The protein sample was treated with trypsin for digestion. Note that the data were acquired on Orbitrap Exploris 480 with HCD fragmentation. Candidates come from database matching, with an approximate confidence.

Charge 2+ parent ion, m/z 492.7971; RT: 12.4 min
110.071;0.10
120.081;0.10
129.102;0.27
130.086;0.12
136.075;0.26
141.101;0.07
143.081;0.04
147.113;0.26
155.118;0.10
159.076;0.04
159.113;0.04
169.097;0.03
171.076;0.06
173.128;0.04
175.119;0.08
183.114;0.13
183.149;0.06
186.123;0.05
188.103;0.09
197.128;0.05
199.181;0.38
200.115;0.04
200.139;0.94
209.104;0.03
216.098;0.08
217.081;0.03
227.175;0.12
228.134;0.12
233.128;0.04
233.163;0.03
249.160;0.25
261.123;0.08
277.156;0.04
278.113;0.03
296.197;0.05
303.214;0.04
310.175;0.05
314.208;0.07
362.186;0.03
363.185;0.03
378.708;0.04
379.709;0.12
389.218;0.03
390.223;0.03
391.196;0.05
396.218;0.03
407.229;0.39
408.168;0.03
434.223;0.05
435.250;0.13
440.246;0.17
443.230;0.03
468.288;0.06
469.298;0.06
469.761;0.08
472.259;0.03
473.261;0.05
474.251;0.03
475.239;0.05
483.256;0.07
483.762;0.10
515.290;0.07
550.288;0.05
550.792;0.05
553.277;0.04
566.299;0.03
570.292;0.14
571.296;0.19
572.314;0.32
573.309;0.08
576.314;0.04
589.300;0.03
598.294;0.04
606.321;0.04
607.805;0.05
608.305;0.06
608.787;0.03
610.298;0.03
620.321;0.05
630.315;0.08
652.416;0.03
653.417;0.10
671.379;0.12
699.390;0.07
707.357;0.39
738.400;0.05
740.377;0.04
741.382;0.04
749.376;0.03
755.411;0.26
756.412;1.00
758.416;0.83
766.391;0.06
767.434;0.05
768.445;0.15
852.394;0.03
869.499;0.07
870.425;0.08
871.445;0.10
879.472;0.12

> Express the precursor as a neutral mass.
The expression (m/z − 1.00728) × 2 evaluates to 983.580 Da.

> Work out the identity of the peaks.
129.102: y1-H2O; 130.086: y1-NH3; 147.113: y1; 199.181: a2; 227.175: b2; 296.197: b3-H2O; 303.214: y2; 314.208: b3; 379.709: y7++; 515.290: y4; 572.314: y5; 671.379: y6; 741.382: y7-NH3; 758.416: y7

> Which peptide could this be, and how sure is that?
{"IISVGPDRK": "99%"}
Probable co-eluting peptide: NIGKYPYK [z=2] - 228.134: b2; 310.175: y2; 407.229: y3; 570.292: y4; 576.314: b5; 755.411: y6